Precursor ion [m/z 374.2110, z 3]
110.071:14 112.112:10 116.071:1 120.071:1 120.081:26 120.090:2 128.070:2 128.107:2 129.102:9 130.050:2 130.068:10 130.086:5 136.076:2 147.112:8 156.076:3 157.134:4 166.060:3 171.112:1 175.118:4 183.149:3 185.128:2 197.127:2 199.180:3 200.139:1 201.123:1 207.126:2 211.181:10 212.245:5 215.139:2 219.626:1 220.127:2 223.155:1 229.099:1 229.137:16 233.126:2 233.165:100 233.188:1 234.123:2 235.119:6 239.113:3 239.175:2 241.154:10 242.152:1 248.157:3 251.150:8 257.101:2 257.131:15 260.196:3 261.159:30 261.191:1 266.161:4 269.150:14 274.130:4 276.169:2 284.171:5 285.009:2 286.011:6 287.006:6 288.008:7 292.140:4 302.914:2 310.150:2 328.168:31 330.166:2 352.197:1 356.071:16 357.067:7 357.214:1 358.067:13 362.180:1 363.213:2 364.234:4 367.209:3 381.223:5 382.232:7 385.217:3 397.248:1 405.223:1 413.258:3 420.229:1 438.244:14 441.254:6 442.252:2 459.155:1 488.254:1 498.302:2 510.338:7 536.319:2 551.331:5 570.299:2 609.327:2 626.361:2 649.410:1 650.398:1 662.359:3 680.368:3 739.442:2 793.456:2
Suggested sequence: [Delta:H(2)C(2)]-VMALELGPHK (85%)
Modified residues: an acetaldehyde adduct on the N-terminus
Calculated mass: 1119.6111 Da
Intensity explained: 28%
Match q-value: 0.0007
Protein: L-xylulose reductase (DCXR, Q7Z4W1)
Position in protein: 162-171
Organism: Homo sapiens
Measured neutral mass: 1119.611 Da
Peak labels: [(110.071, "imm. H"), (129.102, "y1-H2O"), (130.086, "y1-NH3"), (147.112, "y1"), (219.626, "y4++"), (229.137, "a2"), (257.131, "b2"), (266.161, "y2-H2O"), (276.169, "y5++"), (284.171, "y2"), (292.140, "internal GPH"), (328.168, "b3"), (363.213, "y3-H2O"), (381.223, "y3"), (405.223, "internal LGPH"), (413.258, "a4"), (438.244, "y4"), (441.254, "b4"), (551.331, "y5"), (570.299, "b5"), (662.359, "y6-H2O"), (680.368, "y6"), (793.456, "y7")]

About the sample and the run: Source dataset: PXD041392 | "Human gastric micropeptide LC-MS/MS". Derived from Homo sapiens. Tissue or cells lysed in urea/thiourea/CHAPS buffer, sequential ultrafiltration (30, 10, 3 kDa); 3–10 kDa and <3 kDa fractions trypsin digested; nano C18 LC, data-dependent MS/MS on Orbitrap, Mascot search against ORF library. Experimental condition: extract: 3-10 kDa ultrafiltration fraction. Proteolytic enzyme: trypsin. Which instrument and fragmentation? Orbitrap Fusion Lumos and HCD.